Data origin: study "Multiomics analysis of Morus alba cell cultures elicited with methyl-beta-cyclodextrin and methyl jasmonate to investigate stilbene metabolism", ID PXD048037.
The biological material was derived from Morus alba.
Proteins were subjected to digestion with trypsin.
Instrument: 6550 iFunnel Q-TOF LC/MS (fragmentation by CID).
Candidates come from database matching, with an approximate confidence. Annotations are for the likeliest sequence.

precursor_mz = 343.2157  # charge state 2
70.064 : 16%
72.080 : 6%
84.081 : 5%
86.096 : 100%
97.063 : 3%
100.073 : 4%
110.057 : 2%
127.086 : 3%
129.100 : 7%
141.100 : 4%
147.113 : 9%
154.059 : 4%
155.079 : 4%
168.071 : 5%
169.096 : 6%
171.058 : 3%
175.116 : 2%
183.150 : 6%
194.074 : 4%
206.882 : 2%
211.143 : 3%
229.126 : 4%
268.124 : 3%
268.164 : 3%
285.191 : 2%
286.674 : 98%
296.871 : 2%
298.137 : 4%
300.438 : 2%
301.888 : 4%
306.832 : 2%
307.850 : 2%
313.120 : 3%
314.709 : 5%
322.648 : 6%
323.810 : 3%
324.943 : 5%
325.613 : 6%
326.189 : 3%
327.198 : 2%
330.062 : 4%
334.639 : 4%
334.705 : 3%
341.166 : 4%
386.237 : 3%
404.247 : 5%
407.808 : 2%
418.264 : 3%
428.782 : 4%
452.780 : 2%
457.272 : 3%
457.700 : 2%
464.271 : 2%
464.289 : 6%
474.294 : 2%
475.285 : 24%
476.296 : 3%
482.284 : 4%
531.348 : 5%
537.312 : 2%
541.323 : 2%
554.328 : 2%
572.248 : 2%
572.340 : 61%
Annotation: 147.113 is y1+, 404.247 is y4+, 475.285 is y5+, 572.340 is y6+, 286.674 is y6++, 211.143 is b2+, 386.237 is y4-H2O+, 457.272 is y5-H2O+, 554.328 is y6-H2O+, 464.289 is b5-H2O+, 183.150 is a2+, 334.705 is p-NH3++, 169.096 is int(PA), 70.064 is immonium P, 84.081 is immonium K-NH3, 86.096 is immonium L/I
Sequence: IPASLGK
Posterior probability: 80%
Not ruled out: nothing close